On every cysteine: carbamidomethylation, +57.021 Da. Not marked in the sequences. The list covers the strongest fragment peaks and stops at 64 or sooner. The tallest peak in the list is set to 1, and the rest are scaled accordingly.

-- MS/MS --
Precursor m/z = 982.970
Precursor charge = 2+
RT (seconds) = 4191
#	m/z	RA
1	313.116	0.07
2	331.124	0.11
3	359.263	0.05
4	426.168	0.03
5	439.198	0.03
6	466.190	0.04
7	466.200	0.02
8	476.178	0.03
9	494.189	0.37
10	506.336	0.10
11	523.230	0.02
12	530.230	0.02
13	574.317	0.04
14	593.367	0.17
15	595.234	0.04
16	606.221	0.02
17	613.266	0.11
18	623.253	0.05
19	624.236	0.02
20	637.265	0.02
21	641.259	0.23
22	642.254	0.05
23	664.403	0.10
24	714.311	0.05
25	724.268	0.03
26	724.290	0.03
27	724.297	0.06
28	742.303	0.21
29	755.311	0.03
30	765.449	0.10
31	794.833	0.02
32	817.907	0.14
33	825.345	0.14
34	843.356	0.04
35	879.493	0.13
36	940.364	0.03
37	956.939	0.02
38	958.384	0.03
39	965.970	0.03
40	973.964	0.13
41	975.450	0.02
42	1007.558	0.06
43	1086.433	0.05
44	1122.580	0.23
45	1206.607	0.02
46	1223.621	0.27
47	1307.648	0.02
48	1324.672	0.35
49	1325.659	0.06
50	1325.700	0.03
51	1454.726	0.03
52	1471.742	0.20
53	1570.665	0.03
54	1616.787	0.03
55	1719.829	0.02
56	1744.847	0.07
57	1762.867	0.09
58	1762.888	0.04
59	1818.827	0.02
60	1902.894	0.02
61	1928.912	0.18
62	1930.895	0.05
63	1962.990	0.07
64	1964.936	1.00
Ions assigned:
313.12 b3-H2O
331.12 b3
359.26 y3
439.20 int QYF
466.19 a4
476.18 b4-H2O
494.19 b4
506.34 y4
593.37 y5
613.27 a5
623.25 b5-H2O
624.24 b5-NH3
641.26 b5
664.40 y6
714.31 a6
724.30 b6-H2O
742.30 b6
765.45 y7
817.91 y14^2
825.35 b7-H2O
843.36 b7
879.49 y8
940.36 b8-H2O
958.38 b8
973.96 parent-H2O^2
1007.56 y9
1086.43 b9
1122.58 y10
1206.61 y11-NH3
1223.62 y11
1307.65 y12-NH3
1324.67 y12
1454.73 y13-NH3
1471.74 y13
1616.79 y14-H2O
1744.85 y15-H2O
1762.87 y15
1818.83 b16
1964.94 parent
Likeliest peptide: DSQYFTTDQNTASFLVK
Certainty: almost certain
Mods: none
Explained intensity: 84%
Bonds covered: 14 of 16
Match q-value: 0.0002
Observed mass: 1963.925 Da

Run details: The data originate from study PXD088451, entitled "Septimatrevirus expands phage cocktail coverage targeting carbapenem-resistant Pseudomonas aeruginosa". Proteolytic enzyme: trypsin. The measurements were made on timsTOF HT.